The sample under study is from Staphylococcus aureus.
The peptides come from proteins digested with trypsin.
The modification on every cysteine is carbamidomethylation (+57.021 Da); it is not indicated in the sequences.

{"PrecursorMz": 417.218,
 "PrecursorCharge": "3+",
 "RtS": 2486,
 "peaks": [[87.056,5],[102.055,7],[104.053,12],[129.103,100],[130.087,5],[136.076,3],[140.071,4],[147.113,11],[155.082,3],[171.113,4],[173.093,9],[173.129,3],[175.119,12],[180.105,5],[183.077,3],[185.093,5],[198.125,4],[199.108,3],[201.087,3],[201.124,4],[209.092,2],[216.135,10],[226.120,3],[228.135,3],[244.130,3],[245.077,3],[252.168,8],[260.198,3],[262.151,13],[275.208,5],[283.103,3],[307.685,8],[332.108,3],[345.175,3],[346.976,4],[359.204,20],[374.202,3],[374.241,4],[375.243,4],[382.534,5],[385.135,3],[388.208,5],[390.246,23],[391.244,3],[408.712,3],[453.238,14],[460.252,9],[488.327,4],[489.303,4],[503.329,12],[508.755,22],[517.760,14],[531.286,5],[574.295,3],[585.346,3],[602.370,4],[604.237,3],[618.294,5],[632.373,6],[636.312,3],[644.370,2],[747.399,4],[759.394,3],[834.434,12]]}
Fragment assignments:
y1 +R 175.12
y2 +S 262.15
y3 +K 390.25
y4 +I 503.33
y4++ 252.17
y5 +E 632.37
y6 +D 747.40
y6++ 374.20
y7 +S 834.43
y8++ +A 453.24
y9++ +E 517.76
y10+++ +K 388.21
b2 +SK 216.14
b3 +E 345.18
b3++ 173.09
y5-H2O++ 307.69
y7-H2O++ 408.71
y9-H2O++ 508.76
b2-H2O 198.13
b2-NH3 199.11
internal-SDE 332.11
imm(E) 102.06
Match: SKEASDEIKSR
Probability correct: 0.99
Formula: C50H88N16O21
Monoisotopic mass: 1248.6310 Da
Share of listed intensity explained: 41%
Bond coverage: 10 of 10
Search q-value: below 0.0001
Measured neutral mass: 1248.632 Da
Order taken from the database: none